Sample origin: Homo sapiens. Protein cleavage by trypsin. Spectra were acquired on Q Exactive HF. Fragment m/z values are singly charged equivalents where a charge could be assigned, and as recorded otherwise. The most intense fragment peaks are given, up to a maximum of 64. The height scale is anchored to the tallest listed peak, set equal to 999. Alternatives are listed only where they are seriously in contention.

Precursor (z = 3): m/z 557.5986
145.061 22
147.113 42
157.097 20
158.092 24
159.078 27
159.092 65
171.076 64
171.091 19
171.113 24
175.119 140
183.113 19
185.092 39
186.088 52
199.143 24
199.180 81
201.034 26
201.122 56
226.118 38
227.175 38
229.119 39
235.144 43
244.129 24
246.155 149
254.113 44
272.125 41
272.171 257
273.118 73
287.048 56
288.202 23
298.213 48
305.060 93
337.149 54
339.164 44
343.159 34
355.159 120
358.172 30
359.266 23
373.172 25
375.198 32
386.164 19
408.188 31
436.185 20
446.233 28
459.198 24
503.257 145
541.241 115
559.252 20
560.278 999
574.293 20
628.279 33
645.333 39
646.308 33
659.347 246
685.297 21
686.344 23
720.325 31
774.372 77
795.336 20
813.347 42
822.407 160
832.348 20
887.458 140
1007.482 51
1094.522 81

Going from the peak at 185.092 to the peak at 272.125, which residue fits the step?
The gap comes to 87.033. The residue that fits is serine (S), residue mass 87.032.

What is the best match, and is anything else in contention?
PSSTSPYEYVQEQR
Estimated confidence: 90%

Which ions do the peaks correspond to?
560.278 = y4+ | 659.347 = y5+ | 822.407 = y6+ | 175.119 = y1+ | 355.159 = b4-H2O+ | 254.113 = b3-H2O+ | 272.125 = b3+ | 185.092 = b2+ | 720.325 = b7+ | 373.172 = b4+ | 244.129 = a3+ | 158.092 = y1-NH3+ | 157.097 = a2+ | 386.164 = internal QEQ